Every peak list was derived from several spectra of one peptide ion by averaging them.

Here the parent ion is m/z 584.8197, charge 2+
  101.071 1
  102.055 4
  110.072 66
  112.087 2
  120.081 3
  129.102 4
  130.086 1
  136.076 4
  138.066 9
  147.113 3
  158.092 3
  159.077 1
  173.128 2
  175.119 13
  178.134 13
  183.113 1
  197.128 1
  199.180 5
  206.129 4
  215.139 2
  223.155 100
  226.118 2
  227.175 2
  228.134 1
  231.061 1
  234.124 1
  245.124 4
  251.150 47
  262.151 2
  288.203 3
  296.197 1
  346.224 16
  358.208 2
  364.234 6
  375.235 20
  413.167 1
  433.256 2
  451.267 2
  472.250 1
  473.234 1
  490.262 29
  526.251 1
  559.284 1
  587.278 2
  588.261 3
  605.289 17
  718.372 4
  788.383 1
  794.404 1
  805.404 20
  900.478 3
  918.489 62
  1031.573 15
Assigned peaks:
| m/z | ion |
|---|---|
| 223.155 | a(2)+ |
| 110.072 | imm(H) |
| 918.489 | y(8)+ |
| 251.150 | b(2)+ |
| 490.262 | y(4)+ |
| 805.404 | y(7)+ |
| 375.235 | y(3)+ |
| 605.289 | y(5)+ |
| 346.224 | b(3)-H2O+ |
| 1031.573 | y(9)+ |
| 175.119 | y(1)+ |
| 364.234 | b(3)+ |
| 199.180 | internal-II-CO |
| 718.372 | y(6)+ |
| 245.124 | y(2)-NH3+ |
| 900.478 | y(8)-H2O+ |
| 158.092 | y(1)-NH3+ |
| 588.261 | y(5)-NH3+ |
| 262.151 | y(2)+ |
| 433.256 | b(4)-H2O+ |
| 227.175 | internal-II |
| 358.208 | y(3)-NH3+ |
| 451.267 | b(4)+ |
| 112.087 | imm(R-NH3) |
| 587.278 | y(5)-H2O+ |
| 473.234 | y(4)-NH3+ |
| 794.404 | b(7)+ |
| 788.383 | y(7)-NH3+ |
| 472.250 | y(4)-H2O+ |
| 231.061 | internal-N(deam)D |
Candidates, best first:
#1 HIISIN(deam)DLSR (high, 99%)
Formula: C50H85N15O17 | Explained intensity: 87% | Bond coverage: 9 of 9 | Protein's organism: Escherichia coli

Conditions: The biological material was derived from Escherichia coli. Fragmentation technique: HCD.